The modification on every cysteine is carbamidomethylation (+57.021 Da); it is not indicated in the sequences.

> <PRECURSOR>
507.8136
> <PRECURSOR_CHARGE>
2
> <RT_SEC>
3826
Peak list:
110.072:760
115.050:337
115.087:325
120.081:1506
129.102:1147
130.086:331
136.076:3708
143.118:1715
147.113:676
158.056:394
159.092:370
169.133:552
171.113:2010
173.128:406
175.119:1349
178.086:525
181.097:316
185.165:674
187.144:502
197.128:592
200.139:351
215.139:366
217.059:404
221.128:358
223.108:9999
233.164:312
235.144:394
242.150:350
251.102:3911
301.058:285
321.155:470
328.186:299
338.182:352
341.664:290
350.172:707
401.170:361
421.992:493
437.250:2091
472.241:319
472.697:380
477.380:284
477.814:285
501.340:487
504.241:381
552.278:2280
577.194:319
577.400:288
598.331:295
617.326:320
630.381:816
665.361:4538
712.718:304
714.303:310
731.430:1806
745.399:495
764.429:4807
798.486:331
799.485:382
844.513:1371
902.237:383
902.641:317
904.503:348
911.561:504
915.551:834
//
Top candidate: VALTEAGLIK (firm)
Mods: none | Chemical formula: C46H83N11O14 | Calculated mass: 1013.6121 Da | Precursor mass error: +0.5 ppm | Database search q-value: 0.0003 | From protein: leucine--tRNA ligase (A0A0F7SJW3) | Position in protein: 1008-1017 | Taxon: Phaffia rhodozyma
Marked peaks: b(2) 171.11, y(7) 731.43, a(2) 143.12, y(8) 844.51, y(1)-H2O 129.10, y(9) 915.55, y(6) 630.38, y(1) 147.11, y(5) 501.34, y(1)-NH3 130.09
Probable co-eluting peptide: SYVLDVYR [z=2] - y(1) 175.12, b(2) 251.10, y(2) 338.18, b(3) 350.17, y(3) 437.25, y(4) 552.28, y(5) 665.36, y(6) 764.43

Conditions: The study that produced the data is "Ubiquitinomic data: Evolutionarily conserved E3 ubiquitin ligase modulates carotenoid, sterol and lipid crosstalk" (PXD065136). The sample material stems from Phaffia rhodozyma. Sample conditions: strain: CBS 6938; material: cells; time: 12 h culture; extract: K-ε-GG ubiquitin remnant peptide enrichment. Digestion enzyme: trypsin. Instrument: Q Exactive HF-X; fragmentation: HCD.